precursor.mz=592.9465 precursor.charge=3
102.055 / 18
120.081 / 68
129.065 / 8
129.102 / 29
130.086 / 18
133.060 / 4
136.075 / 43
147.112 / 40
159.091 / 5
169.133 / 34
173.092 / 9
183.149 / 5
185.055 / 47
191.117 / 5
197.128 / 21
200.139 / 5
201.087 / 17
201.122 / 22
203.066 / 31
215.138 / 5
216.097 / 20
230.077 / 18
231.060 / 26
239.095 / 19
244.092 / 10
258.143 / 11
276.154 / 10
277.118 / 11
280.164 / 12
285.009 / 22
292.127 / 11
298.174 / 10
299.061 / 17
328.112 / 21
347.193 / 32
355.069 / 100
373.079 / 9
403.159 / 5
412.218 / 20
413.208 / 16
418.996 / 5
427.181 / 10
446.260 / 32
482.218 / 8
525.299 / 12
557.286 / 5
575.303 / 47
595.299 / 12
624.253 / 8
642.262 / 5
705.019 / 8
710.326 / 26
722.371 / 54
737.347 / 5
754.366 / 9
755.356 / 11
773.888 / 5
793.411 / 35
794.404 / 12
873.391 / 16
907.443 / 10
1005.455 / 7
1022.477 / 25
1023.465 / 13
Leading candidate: DDPVTNLN[Deamidated]NAFEVAEK - likely, 75%; else DDPVTNLNN[Deamidated]AFEVAEK - unlikely, 20%
Too few site-determining ions to place the modification firmly.
Protein: Alpha-actinin-4 (ACTN4, O43707) | Protein positions: 218-233 | Species: Homo sapiens
Marked peaks, assuming the first: 102.055 immonium E; 120.081 immonium F; 129.102 y1-H2O; 130.086 y1-NH3; 147.112 y1; 169.133 internal PV-CO; 173.092 internal AE-CO; 197.128 internal PV; 201.087 internal AE; 201.122 internal VT; 203.066 a2; 216.097 internal TN; 230.077 internal N[Deamidated]N; 231.060 b2; 258.143 y2-H2O; 276.154 y2; 277.118 internal FE; 280.164 internal PVT-H2O; 298.174 internal PVT; 328.112 b3; 347.193 y3; 412.218 internal PVTN; 427.181 b4; 446.260 y4; 525.299 internal PVTNL; 557.286 y5-H2O; 575.303 y5; 722.371 y6; 737.347 b7-H2O; 755.356 b7; 773.888 y14++; 793.411 y7; 907.443 y8; 1005.455 y9-NH3; 1022.477 y9

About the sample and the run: The sample was taken from Homo sapiens. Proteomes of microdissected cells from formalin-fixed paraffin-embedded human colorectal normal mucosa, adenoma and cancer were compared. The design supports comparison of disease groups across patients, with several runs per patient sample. Sample details: material: colorectal tissue, microdissected cells (FFPE); clinical group: normal mucosa. The peptides result from digestion with trypsin. Fragmentation method: HCD.